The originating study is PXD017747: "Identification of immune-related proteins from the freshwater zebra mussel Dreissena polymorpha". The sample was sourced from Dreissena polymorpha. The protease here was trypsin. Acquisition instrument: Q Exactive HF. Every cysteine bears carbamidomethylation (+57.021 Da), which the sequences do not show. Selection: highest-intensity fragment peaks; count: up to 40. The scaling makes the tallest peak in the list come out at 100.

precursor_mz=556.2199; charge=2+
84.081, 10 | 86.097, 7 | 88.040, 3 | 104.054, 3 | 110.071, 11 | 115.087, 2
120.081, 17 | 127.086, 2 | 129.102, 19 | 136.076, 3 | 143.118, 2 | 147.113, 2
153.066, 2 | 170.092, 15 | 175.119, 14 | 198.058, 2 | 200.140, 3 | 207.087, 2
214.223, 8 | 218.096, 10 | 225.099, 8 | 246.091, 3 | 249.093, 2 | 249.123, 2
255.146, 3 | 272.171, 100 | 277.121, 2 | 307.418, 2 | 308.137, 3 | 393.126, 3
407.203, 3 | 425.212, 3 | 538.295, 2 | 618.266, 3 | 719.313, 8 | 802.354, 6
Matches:
* NMM[Oxidation]TACDPR 98%
Chemical formula: C41H70N14O16S3 | Backbone bonds with an ion: 5 of 8 | Protein match: Tubulin beta chain (DPMN_108111, A0A9D4K8G6) | Position in protein: 298-306 | Order not shown by the fragments: N1-M2, A5-D7
Labelled peaks:
88.04	imm D
104.05	imm M
175.12	y1
218.10	a2
246.09	b2
249.09	int. M[Oxidation]T
255.15	y2-NH3
272.17	y2
393.13	b3
618.27	y5
719.31	y6
802.35	y7-CH4SO